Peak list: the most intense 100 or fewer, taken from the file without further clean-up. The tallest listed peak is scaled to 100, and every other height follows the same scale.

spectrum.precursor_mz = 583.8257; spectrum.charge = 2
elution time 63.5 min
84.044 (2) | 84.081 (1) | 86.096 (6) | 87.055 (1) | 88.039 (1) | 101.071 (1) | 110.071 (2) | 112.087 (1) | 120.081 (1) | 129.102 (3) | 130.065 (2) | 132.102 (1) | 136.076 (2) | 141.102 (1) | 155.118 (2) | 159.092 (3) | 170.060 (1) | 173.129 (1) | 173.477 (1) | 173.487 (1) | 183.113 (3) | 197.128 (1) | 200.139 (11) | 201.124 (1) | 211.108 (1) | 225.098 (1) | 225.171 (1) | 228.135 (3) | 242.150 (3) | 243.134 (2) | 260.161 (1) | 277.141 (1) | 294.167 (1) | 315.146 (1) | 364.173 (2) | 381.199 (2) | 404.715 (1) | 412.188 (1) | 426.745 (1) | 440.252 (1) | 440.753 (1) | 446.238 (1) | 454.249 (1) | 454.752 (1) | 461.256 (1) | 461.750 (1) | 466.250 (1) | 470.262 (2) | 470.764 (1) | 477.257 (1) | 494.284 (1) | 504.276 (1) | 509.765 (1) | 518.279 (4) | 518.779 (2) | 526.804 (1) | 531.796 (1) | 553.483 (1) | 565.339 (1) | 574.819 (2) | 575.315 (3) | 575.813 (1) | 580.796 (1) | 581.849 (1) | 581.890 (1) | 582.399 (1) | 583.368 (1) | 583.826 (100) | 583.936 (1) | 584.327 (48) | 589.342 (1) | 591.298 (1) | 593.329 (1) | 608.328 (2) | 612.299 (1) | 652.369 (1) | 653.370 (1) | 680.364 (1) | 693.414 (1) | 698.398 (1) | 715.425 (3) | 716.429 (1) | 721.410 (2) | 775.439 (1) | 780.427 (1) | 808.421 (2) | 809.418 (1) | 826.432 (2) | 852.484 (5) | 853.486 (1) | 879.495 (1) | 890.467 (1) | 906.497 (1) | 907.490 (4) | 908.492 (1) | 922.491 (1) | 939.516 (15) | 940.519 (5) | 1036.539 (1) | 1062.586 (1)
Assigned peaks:
Q-NH3 immonium 84.044
L/I immonium 86.096
a1 87.055
Q immonium 101.071
H immonium 110.071
R-NH3 immonium 112.087
y1 132.102
W immonium 159.092
LS-CO internal 173.129
LS-H2O internal 183.113
a2 200.139
LS internal 201.124
b2-NH3 211.108
SH internal 225.098
b2 228.135
y2-H2O 242.150
y2-NH3 243.134
y2 260.161
HR internal 294.167
WQ internal 315.146
SHR internal 381.199
y6++ 426.745
y3 446.238
b7++ 454.249
b7++ 13C 454.752
y7-H2O++ 461.256
y7-NH3++ 461.750
y7++ 470.262
y7++ 13C 470.764
LSHR internal 494.284
b8-NH3++ 509.765
b8++ 518.279
b8++ 13C 518.779
y8++ 526.804
precursor-H2O++ 574.819
precursor-NH3++ 575.315
precursor-NH3++ 13C 575.813
precursor++ 583.826
RLWQ internal 584.327
b5-NH3 591.298
HRLW internal 593.329
b5 608.328
a6 693.414
y5-NH3 698.398
y5 715.425
y5 13C 716.429
b6 721.410
y6 852.484
y6 13C 853.486
a7 879.495
b7-NH3 890.467
b7 907.490
b7 13C 908.492
y7-NH3 922.491
y7 939.516
y7 13C 940.519
Leading candidate: NLSHRLWQL
Reliability: very high, 99%
Other contenders: none found
Mods: none
Formula: C53H83N17O13
Calculated monoisotopic mass: 1165.6356 Da
Protein: Protein ADM2 (ADM2, Q7Z4H4)
Position in protein: 119-127
Protein's organism: Homo sapiens

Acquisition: The sample was obtained from Homo sapiens. Sample details: run type: fraction series; strain: SK-N-MC expressing HLA-A*02:01; material: cells; health: Ewing sarcoma; treatment: interferon gamma; dose: 100 IU/mL; time: 24 h; extract: HLA class I peptides (bb7.2 immunoprecipitation); fraction: 7. The peptides under study were measured in the absence of a protease digestion step. Tandem mass spectra were obtained on Orbitrap Fusion by means of HCD fragmentation.